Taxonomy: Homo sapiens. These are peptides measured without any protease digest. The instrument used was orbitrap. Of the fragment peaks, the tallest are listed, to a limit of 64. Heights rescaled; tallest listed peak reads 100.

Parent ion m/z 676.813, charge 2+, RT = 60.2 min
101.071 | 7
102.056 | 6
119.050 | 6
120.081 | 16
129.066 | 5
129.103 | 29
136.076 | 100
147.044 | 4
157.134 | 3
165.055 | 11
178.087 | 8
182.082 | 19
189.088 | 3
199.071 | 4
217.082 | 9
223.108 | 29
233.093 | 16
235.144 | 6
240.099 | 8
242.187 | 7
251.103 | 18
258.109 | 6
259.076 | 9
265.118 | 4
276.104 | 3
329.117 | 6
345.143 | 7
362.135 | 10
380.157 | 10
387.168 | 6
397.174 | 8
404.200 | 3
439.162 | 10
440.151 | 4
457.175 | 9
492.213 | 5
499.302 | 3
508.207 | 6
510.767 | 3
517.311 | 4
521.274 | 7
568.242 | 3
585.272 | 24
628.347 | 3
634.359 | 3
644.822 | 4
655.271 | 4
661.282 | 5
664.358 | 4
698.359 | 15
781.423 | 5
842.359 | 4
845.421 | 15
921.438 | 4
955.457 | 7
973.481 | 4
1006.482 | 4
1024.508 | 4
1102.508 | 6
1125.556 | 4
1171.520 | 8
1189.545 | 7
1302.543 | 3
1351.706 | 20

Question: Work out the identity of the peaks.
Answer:
101.071,imm. Q
102.056,imm. E
120.081,imm. F
136.076,imm. Y
182.082,y1
189.088,int SE-CO
199.071,int SE-H2O
217.082,int SE
223.108,a2
233.093,b2-H2O
240.099,int EQ-H2O
242.187,int LK
251.103,b2
258.109,int EQ
265.118,y2-CH4SO
276.104,int QM[Oxidation]
329.117,y2
345.143,int SEQ
362.135,b3-H2O
439.162,y3-H2O
440.151,y3-NH3
457.175,y3
508.207,b4
517.311,int QFLK
521.274,y4-CH4SO
568.242,y4-NH3
585.272,y4
634.359,y5-CH4SO
655.271,b5
698.359,y5
781.423,y6-CH4SO
845.421,y6
973.481,y7
1024.508,b8
1102.508,y8
1125.556,y9-CH4SO
1189.545,y9

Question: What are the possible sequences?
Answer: YSEQFLKQM[Oxidation]Y (confident)

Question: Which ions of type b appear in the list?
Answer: b2, b4, b5 and b8.

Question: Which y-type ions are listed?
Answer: y1, y2, y3, y4, y5, y6, y7, y8 and y9.

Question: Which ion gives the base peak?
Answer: You are looking at imm. Y at m/z 136.076, which corresponds to the immonium ion of tyrosine.

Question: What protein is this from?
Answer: Intermembrane lipid transfer protein VPS13C (VPS13C, Q709C8), residues 3405 to 3414.